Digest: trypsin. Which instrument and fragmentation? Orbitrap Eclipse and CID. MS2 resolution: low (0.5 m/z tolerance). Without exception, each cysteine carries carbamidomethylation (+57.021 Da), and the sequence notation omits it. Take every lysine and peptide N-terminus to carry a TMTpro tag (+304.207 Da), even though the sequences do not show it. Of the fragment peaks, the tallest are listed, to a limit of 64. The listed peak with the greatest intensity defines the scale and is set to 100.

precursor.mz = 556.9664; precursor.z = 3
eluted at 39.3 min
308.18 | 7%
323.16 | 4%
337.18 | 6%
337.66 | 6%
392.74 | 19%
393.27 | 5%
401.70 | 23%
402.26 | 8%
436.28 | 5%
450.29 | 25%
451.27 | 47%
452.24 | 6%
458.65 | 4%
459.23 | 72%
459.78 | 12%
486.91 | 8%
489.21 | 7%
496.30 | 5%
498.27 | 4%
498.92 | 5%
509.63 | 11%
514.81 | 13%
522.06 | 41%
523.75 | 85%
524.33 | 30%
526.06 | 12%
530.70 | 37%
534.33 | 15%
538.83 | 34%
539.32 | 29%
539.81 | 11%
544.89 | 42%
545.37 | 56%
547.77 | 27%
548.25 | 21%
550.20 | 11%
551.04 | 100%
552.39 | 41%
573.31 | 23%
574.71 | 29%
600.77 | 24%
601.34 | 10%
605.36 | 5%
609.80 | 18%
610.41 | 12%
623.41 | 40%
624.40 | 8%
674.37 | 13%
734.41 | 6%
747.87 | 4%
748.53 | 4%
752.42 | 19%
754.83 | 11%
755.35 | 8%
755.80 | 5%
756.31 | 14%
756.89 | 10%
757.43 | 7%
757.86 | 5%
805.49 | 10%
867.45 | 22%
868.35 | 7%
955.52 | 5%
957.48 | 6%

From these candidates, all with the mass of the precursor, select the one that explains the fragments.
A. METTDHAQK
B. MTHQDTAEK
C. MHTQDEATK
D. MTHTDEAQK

C = MHTQDEATK. b and y ions that find a matching peak: 5 for A, 12 for B, 14 for C and 7 for D.

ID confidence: 0.99
Peak assignments: b3²⁺ = 337.66, b4-H2O²⁺ = 392.74, b4²⁺ = 401.70, b1 = 436.28, b5-H2O²⁺ = 450.29, y1 = 451.27, y1 iso1 = 452.24, b5²⁺ = 459.23, y6²⁺ = 498.27, b6-H2O²⁺ = 514.81, b6²⁺ = 523.75, y2-H2O = 534.33, a2 = 545.37, b7-H2O²⁺ = 550.20, parent-H2O³⁺ = 551.04, y2 = 552.39, b2 = 573.31, b8-H2O²⁺ = 600.77, y3-H2O = 605.36, b8²⁺ = 609.80, y3 = 623.41, y3 iso1 = 624.40, b3 = 674.37, y4-H2O = 734.41, y4 = 752.42, y5 = 867.45, y5 iso1 = 868.35